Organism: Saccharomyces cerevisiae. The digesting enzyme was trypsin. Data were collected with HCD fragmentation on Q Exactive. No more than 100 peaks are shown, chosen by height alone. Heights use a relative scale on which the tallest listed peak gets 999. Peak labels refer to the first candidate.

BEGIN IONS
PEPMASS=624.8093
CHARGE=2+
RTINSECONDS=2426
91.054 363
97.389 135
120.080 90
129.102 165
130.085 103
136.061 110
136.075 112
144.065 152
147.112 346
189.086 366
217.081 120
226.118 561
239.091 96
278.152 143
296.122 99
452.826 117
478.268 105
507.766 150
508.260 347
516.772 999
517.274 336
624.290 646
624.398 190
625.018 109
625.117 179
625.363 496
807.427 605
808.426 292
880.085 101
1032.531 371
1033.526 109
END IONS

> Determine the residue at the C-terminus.
Lysine, K.

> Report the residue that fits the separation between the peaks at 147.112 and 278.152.
The separation is 131.040, consistent with methionine (M) at residue mass 131.040.

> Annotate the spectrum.
147.112: y1+
278.152: y2+
478.268: y4+
807.427: y7+
1032.531: y9+
516.772: y9++
217.081: b2+
129.102: y1-H2O+
130.085: y1-NH3+
507.766: y9-H2O++
508.260: y9-NH3++
296.122: b3-H2O+
189.086: a2+
226.118: int PQ
517.274: y9++ iso1
808.426: y7+ iso1
1033.526: y9+ iso1

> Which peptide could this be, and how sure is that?
1. DTPQTEVSLMK | 0.99

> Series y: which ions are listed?
y1, y2, y4, y7 and y9.

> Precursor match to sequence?
Theory gives m/z 624.8107; the error is then -2.2 ppm.

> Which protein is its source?
Uncharacterized protein YNL050C (YNL050C, P53952), residues 106 to 116.